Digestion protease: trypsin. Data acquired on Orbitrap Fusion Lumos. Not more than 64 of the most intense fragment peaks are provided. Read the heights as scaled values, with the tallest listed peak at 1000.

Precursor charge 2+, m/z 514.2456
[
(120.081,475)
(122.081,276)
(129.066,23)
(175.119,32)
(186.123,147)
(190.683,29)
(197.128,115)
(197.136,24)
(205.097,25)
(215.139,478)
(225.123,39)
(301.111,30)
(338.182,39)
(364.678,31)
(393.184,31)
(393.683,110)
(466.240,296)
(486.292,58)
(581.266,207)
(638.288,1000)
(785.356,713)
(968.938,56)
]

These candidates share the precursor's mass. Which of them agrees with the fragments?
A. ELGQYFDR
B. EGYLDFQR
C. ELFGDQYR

ELFGDQYR, candidate C. The b and y ion matches total 4 for A, 1 for B and 7 for C.

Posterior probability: 99%
Peak labels: imm F = 120.081, y(1) = 175.119, int(FG) = 205.097, a(2) = 215.139, b(2)-18 = 225.123, int(GDQ) = 301.111, y(2) = 338.182, y(6)^2 = 393.184, y(3) = 466.240, y(4) = 581.266, y(5) = 638.288, y(6) = 785.356